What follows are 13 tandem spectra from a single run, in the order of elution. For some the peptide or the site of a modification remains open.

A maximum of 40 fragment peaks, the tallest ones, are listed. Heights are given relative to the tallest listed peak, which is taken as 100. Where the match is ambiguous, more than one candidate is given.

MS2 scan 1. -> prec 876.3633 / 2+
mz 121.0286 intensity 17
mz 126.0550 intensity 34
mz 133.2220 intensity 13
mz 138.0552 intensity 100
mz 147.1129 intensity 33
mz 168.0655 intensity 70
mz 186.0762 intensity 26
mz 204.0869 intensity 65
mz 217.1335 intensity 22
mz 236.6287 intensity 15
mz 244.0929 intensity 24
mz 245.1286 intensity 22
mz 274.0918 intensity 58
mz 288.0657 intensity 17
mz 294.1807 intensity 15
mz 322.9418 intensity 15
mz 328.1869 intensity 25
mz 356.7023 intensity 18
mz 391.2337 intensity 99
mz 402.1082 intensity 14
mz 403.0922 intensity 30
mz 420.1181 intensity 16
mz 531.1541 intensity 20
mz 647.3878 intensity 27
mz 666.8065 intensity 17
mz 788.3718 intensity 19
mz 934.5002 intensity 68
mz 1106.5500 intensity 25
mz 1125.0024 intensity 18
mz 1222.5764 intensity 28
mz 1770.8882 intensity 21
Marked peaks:
147.1129	y1
294.1807	y2
391.2337	y3
647.3878	y5
934.5002	y8
1106.5500	y10
288.0657	b3
403.0922	b4
531.1541	b5
666.8065	y12-NH3(2+)
Assignment: C[Pyro-carbamidomethyl]GSDQDGDGTEQKPFK, more likely than not

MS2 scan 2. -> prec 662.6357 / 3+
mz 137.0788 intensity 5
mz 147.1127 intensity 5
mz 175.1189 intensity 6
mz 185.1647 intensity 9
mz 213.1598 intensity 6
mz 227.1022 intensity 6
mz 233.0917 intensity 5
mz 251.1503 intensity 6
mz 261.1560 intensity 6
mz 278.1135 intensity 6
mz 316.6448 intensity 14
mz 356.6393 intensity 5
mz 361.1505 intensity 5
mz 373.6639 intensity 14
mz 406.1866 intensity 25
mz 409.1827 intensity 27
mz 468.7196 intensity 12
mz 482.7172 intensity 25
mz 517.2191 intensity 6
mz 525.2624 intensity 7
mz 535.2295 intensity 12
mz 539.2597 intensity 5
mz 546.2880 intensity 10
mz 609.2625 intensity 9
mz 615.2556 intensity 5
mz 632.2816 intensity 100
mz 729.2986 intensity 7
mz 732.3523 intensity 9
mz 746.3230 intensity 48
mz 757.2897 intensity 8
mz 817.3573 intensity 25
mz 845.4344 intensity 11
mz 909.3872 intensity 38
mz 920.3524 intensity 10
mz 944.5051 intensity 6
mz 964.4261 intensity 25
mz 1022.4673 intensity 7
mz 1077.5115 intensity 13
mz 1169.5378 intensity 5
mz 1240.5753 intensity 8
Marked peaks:
175.1189	y1
406.1866	y3
535.2295	y4
632.2816	y5
316.6448	y5(2+)
909.3872	y7
1022.4673	y8
1169.5378	y9
609.2625	b6
746.3230	b7
373.6639	b7(2+)
817.3573	b8
409.1827	b8(2+)
964.4261	b9
482.7172	b9(2+)
1077.5115	b10
539.2597	b10(2+)
1240.5753	b11
517.2191	y4-H2O
615.2556	y5-NH3
729.2986	b7-NH3
227.1022	internal PE
278.1135	internal YN
Assignment: N[Deamidated]GVEHAHAFIYNPEAC[Carbamidomethyl]R, highly likely
Precursor error: +0.1 ppm
Bonds covered: 10 of 16
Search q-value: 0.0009
Organism: Dicentrarchus labrax
Stretches of unproven order: N1-A6, A15-C16

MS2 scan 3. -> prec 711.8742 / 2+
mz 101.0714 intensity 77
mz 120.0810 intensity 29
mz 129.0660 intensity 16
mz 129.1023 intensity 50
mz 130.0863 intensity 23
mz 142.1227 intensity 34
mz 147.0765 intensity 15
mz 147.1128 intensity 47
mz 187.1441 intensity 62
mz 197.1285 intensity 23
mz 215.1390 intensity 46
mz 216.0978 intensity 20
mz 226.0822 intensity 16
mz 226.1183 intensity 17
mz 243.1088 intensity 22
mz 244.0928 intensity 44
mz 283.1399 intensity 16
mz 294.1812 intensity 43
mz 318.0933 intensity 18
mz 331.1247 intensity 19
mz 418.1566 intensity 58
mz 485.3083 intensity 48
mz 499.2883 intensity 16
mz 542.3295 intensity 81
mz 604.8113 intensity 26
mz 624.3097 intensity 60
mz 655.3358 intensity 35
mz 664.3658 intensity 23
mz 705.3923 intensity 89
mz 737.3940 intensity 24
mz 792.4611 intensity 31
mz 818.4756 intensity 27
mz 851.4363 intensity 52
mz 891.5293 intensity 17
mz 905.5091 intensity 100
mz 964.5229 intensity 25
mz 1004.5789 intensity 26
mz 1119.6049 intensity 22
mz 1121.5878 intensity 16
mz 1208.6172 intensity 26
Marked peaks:
147.1128	y1
485.3083	y4
542.3295	y5
705.3923	y6
818.4756	y7
905.5091	y8
1004.5789	y9
1119.6049	y10
418.1566	b4
129.1023	y1-H2O
130.0863	y1-NH3
147.0765	a2
283.1399	internal GPQ
331.1247	internal SQD
101.0714	imm. Q
Assignment: SSQDVSIYGPQLK isolated at M+1, highly likely
Bonds covered: 8 of 12
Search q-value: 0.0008
Stretches of unproven order: S1-Q3, P10-L12

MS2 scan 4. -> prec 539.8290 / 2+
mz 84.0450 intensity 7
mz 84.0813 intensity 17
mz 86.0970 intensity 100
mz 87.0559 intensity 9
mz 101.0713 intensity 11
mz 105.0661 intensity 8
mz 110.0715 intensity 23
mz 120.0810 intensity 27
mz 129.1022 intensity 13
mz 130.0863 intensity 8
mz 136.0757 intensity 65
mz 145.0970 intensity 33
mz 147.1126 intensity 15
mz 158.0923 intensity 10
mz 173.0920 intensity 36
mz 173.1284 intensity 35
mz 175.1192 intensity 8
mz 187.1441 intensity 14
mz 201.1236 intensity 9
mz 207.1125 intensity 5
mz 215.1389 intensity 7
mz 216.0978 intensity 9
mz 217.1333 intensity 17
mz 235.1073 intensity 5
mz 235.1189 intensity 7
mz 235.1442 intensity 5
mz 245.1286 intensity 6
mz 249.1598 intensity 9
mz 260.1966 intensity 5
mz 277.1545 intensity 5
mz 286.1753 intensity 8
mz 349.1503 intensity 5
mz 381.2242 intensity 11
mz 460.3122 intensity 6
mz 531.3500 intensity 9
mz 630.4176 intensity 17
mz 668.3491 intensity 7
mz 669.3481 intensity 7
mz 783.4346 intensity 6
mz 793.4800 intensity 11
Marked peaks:
147.1126	y1
260.1966	y2
460.3122	y4
531.3500	y5
630.4176	y6
793.4800	y7
173.0920	b2
286.1753	b3
129.1022	y1-H2O
130.0863	y1-NH3
145.0970	a2
173.1284	internal SL-CO
201.1236	internal SL
249.1598	internal LY-CO
277.1545	internal LY
84.0813	imm. K-NH3
86.0970	imm. L/I
136.0757	imm. Y
Assignment: TALYVASLIK, almost certain
Precursor error: +0.0 ppm
Bonds covered: 7 of 9
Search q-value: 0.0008
Organism: Dicentrarchus labrax
Termini: one end was not made by the enzyme
Stretches of unproven order: T1-A2, S7-L8

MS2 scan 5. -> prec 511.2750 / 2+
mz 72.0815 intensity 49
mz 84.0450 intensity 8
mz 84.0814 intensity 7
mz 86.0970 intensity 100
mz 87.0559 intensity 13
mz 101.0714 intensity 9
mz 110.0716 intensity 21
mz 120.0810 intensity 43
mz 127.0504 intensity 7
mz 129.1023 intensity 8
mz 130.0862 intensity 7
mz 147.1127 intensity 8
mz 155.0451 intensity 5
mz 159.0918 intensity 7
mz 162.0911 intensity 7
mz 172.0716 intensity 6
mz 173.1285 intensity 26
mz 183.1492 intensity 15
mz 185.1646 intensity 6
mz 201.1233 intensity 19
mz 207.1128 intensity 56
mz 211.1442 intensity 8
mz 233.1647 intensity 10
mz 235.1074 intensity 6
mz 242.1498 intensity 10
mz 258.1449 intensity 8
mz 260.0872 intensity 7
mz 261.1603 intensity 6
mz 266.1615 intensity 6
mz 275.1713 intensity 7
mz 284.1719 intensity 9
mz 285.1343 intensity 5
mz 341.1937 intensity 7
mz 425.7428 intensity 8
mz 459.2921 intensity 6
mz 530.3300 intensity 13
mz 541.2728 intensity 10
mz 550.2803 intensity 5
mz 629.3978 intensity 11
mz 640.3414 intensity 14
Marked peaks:
147.1127	y1
341.1937	y3
541.2728	y5
640.3414	y6
425.7428	y8(2+)
172.0716	b2
129.1023	y1-H2O
130.0862	y1-NH3
155.0451	b2-NH3
183.1492	internal PL-CO
211.1442	internal PL
72.0815	imm. V
84.0450	imm. E-H2O
84.0814	imm. K-NH3
86.0970	imm. L/I
87.0559	imm. N
110.0716	imm. H
Assignment: GNPLVAEHGK, more likely than not

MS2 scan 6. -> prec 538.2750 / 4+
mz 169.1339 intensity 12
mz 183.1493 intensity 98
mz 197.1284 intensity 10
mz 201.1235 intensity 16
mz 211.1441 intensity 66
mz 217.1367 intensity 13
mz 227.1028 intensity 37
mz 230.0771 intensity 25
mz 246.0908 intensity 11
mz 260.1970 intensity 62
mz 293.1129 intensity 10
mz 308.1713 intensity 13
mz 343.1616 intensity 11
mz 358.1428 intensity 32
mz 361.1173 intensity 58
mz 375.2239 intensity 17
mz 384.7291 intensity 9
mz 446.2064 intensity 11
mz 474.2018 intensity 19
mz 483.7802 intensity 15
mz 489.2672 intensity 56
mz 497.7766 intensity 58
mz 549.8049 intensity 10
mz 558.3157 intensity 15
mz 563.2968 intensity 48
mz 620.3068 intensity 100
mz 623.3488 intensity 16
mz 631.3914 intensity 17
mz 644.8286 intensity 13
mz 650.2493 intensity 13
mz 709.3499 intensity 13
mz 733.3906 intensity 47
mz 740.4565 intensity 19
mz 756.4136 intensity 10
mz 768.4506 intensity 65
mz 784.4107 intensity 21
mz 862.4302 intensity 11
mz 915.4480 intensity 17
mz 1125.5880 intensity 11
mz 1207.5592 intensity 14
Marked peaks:
260.1970	y2
375.2239	y3
489.2672	y4
620.3068	y5
733.3906	y6
862.4302	y7
211.1441	b2
631.3914	b6
768.4506	b7
384.7291	b7(2+)
497.7766	b9(2+)
1125.5880	b10
563.2968	b10(2+)
644.8286	b11(2+)
709.3499	b12(2+)
183.1493	a2
740.4565	a7
227.1028	internal PE
230.0771	internal ND
246.0908	internal MN
293.1129	internal YE
308.1713	internal IGH
343.1616	internal NDI
358.1428	internal PEM
361.1173	internal MND
474.2018	internal IMND
650.2493	internal PEMYE
Assignment: PIIGHLHPEMYEIMNDIK, almost certain
Precursor error: +0.4 ppm
Bonds covered: 11 of 17
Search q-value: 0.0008
Stretches of unproven order: P1-I2, I3-L6, P8-E9, I17-K18

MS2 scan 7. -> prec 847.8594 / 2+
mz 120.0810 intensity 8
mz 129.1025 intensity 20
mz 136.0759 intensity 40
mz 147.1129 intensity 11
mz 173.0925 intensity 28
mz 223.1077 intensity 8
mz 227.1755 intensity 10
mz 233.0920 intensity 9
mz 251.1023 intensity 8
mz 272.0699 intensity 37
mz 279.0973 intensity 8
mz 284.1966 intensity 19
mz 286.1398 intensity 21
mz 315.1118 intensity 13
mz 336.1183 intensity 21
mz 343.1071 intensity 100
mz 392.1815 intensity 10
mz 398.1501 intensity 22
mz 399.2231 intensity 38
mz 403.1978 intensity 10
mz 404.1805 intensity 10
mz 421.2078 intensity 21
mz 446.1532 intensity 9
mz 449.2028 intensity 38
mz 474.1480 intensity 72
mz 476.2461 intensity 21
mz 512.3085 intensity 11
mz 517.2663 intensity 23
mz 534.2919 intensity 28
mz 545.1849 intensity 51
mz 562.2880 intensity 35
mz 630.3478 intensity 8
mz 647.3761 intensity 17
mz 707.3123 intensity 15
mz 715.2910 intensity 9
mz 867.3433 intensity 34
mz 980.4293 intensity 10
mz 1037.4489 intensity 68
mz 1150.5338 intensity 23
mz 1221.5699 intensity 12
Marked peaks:
147.1129	y1
476.2461	y5
707.3123	y7
867.3433	y8
980.4293	y9
1037.4489	y10
1150.5338	y11
1221.5699	y12
272.0699	b3
343.1071	b4
474.1480	b5
545.1849	b6
715.2910	b8
129.1025	y1-H2O
315.1118	a4
446.1532	a5
284.1966	internal LGI
Assignment: C[Pyro-carbamidomethyl]GAAMALGIC[Carbamidomethyl]C[Carbamidomethyl]AGTGNK, more likely than not

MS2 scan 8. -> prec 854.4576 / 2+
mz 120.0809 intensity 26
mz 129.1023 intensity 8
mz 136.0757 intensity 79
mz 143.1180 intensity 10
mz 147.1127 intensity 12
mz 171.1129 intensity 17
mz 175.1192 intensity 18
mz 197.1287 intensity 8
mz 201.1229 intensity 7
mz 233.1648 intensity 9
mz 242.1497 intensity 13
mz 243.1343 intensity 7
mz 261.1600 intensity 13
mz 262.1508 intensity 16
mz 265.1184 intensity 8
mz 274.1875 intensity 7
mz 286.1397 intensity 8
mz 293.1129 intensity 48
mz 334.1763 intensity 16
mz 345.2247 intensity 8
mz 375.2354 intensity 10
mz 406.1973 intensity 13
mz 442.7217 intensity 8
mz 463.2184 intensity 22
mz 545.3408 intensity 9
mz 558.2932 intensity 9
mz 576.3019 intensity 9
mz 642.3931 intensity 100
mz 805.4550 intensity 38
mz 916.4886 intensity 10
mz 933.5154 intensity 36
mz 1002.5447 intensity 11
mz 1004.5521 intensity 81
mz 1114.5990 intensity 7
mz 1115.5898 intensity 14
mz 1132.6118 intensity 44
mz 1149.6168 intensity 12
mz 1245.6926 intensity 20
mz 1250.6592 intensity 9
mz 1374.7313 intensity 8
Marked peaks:
175.1192	y1
262.1508	y2
375.2354	y3
545.3408	y5
642.3931	y6
805.4550	y7
933.5154	y8
1004.5521	y9
1132.6118	y10
1245.6926	y11
1374.7313	y12
171.1129	b2
334.1763	b3
463.2184	b4
576.3019	b5
916.4886	y8-NH3
1114.5990	y10-H2O
1115.5898	y10-NH3
558.2932	b5-H2O
143.1180	a2
201.1229	internal LS
242.1497	internal LQ
243.1343	internal EL
265.1184	internal YE-CO
293.1129	internal YE
406.1973	internal LYE
136.0757	imm. Y
Assignment: GLYELQAQYPGILSR, almost certain
Precursor error: +0.9 ppm
Bonds covered: 12 of 14
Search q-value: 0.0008
Organism: Dicentrarchus labrax
Termini: one end was not made by the enzyme
Stretches of unproven order: G1-L2, G11-I12

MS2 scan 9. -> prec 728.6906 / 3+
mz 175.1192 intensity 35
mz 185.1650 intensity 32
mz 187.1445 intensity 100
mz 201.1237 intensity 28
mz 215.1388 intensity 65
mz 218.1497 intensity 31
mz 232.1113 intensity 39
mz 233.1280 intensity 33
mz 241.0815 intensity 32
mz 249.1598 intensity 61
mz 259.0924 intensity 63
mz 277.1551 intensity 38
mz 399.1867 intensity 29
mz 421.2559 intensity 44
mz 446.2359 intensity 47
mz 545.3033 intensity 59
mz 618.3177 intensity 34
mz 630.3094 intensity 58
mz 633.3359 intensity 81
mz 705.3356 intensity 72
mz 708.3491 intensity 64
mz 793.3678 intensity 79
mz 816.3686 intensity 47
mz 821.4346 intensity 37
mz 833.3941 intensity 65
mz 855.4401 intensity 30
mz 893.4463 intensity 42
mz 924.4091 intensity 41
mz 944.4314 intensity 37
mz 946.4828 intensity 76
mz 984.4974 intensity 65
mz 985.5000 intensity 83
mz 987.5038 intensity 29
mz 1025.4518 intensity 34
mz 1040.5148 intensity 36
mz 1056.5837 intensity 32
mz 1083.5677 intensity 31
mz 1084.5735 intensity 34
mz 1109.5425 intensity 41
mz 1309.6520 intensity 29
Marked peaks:
218.1497	y2
446.2359	y4
545.3033	y5
705.3356	y6
833.3941	y7
946.4828	y8
1109.5425	y9
1309.6520	y11
215.1388	b2
201.1237	y2-NH3
816.3686	y7-NH3
187.1445	a2
Assignment: TLNC[Carbamidomethyl]SNIASLYLQC[Carbamidomethyl]VNNAK isolated at M+1, highly likely
Bonds covered: 9 of 18
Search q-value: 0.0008
Organism: Dicentrarchus labrax
Stretches of unproven order: T1-L2, N3-A8, S9-L10, A18-K19

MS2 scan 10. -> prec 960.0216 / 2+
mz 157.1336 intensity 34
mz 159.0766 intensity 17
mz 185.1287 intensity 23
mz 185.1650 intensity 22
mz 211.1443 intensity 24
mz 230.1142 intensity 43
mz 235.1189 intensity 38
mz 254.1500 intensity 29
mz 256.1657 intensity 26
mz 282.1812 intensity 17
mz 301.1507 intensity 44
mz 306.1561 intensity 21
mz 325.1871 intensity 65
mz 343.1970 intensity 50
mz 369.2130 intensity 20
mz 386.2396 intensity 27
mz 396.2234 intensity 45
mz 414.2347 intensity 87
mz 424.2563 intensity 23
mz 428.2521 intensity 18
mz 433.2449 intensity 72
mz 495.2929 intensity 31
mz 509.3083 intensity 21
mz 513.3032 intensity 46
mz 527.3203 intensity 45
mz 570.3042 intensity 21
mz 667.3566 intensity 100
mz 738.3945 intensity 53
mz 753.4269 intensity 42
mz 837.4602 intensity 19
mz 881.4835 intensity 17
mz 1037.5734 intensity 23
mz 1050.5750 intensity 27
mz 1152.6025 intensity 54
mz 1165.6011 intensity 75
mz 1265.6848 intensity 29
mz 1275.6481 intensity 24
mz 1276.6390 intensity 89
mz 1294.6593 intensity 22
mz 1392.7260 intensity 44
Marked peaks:
433.2449	y4
570.3042	y5
667.3566	y6
738.3945	y7
837.4602	y8
1050.5750	y11
1165.6011	y12
1392.7260	y14
185.1287	b2
343.1970	b4
414.2347	b5
527.3203	b6
1276.6390	y13-NH3
254.1500	b3-H2O
325.1871	b4-H2O
396.2234	b5-H2O
509.3083	b6-H2O
157.1336	a2
386.2396	a5
159.0766	internal SA
211.1443	internal PL
230.1142	internal SAA
235.1189	internal PH
256.1657	internal AAL
306.1561	internal APH
Assignment: AISAALVQN[Deamidated]GGVVAPHPLGF, almost certain
Precursor error: -1.4 ppm
Bonds covered: 11 of 19
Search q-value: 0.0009
Organism: Dicentrarchus labrax
Stretches of unproven order: A1-I2, S3-A4, V7-Q8, G10-V12, P17-F20

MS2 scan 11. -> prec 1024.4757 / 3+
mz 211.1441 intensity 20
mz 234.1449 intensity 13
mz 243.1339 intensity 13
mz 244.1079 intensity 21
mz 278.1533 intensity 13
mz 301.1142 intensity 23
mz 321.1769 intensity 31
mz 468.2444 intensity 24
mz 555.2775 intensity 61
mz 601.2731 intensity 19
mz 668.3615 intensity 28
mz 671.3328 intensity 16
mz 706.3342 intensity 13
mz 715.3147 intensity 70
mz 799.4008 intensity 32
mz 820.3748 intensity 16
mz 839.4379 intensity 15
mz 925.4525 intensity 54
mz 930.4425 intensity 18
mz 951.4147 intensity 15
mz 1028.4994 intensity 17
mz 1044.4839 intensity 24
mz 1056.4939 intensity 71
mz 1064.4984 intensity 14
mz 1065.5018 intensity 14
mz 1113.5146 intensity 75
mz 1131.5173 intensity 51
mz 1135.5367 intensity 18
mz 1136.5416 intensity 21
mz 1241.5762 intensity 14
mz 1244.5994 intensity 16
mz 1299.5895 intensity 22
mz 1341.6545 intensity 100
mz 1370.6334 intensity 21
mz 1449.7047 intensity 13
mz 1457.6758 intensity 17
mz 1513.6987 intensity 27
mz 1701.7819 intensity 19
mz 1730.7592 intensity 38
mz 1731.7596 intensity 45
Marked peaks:
278.1533	y2
706.3342	y5
820.3748	y6
951.4147	y7
1064.4984	y8
1135.5367	y9
301.1142	b4-H2O
1065.5018	y8 13C
1136.5416	y9 13C
Assignment: SSSGLLEWESIN[Deamidated]DAMEALALMNHYQMK isolated at M+2, about even; or SSSGLLEWESINDAMEALALMNHYQMK isolated at M+3, less likely

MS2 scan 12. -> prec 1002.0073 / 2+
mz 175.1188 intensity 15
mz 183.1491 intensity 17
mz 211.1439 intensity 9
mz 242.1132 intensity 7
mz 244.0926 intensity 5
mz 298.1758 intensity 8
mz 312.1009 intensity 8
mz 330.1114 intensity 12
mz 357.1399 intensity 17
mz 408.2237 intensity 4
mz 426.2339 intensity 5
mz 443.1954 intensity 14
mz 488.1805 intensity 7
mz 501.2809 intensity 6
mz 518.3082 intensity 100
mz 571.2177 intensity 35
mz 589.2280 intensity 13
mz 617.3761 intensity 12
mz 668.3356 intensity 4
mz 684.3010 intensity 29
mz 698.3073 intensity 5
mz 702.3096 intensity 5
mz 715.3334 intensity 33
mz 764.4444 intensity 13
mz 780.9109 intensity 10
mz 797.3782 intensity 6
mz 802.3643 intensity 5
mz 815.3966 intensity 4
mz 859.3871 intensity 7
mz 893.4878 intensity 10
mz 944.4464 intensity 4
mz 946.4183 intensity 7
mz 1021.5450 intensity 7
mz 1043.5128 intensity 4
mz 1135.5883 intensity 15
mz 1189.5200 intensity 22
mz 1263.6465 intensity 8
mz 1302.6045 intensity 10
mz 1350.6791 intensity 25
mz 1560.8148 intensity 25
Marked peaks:
175.1188	y1
518.3082	y4
617.3761	y5
764.4444	y6
893.4878	y7
1021.5450	y8
1135.5883	y9
1263.6465	y10
1350.6791	y11
1560.8148	y13
780.9109	y13(2+)
330.1114	b3
443.1954	b4
501.2809	y4-NH3
312.1009	b3-H2O
183.1491	internal LP-CO
211.1439	internal LP
298.1758	internal PLS
426.2339	internal PLSQ
668.3356	internal PLSQNQ
Assignment: C[Pyro-carbamidomethyl]SVLPLSQNQEFVPFVR, more likely than not

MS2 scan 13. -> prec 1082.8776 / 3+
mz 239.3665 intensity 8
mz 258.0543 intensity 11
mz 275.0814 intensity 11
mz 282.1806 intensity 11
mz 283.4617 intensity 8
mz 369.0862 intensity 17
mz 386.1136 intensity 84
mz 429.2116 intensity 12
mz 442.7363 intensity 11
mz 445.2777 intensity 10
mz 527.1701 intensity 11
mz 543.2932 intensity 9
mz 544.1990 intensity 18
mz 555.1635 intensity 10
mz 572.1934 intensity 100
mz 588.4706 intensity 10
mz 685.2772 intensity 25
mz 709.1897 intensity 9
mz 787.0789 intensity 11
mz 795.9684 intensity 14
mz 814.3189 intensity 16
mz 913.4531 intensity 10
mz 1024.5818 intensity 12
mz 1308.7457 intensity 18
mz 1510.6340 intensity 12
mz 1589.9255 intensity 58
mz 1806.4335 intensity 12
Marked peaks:
445.2777	y4
1308.7457	y12
1589.9255	y15
275.0814	b2
386.1136	b3
572.1934	b4
685.2772	b5
814.3189	b6
258.0543	b2-NH3
369.0862	b3-NH3
555.1635	b4-NH3
544.1990	a4
282.1806	internal PAL
429.2116	internal WLE
Assignment: C[Carbamidomethyl]NQ[Ammonia-loss]WLEWEATDLQPALLQALHMAVLQGK, less likely; or C[Carbamidomethyl]N[Ammonia-loss]QWLEWEATDLQPALLQALHMAVLQGK, less likely

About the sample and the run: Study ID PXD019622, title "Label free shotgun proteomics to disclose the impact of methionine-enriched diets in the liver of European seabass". organism=Dicentrarchus labrax. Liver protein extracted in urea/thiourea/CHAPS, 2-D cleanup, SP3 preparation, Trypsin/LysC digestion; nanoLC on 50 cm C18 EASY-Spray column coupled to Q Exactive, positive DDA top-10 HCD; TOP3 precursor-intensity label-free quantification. Proteolysis: trypsin. Recorded on Q Exactive.